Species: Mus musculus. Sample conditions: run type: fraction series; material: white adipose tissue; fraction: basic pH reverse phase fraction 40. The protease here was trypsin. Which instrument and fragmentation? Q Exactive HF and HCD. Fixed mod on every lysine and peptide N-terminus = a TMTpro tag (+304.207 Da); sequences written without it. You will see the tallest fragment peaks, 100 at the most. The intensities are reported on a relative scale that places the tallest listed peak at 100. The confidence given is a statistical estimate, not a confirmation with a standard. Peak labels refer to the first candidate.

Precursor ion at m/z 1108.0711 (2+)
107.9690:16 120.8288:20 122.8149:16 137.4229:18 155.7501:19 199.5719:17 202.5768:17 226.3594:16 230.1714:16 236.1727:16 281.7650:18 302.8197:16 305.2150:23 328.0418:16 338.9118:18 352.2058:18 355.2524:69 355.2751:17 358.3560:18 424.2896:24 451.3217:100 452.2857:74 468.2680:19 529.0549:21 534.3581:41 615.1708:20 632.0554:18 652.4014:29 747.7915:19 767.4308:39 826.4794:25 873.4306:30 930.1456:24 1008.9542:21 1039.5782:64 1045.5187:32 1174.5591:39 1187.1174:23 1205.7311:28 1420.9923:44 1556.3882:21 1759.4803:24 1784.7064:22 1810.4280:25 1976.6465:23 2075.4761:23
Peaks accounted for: 451.3217 -> y1 | 452.2857 -> b1 | 652.4014 -> b3 | 767.4308 -> b4 | 1045.5187 -> b6 | 1174.5591 -> b7 | 534.3581 -> y2-CH4SO | 873.4306 -> y12-H2O(2+) | 424.2896 -> a1 | 305.2150 -> tag ion
Proposed sequence: FLSDYDELSGWM[Oxidation]K (secure, 99%)
Formula: C89[13C]14H153N17[15N]4O30S | Calculated monoisotopic mass: 2214.1164 Da | Error: +5.1 ppm | Matched intensity: 34% | Taxon: Mus musculus | Order taken from the database: L2-S3, Y5-D6, L8-M12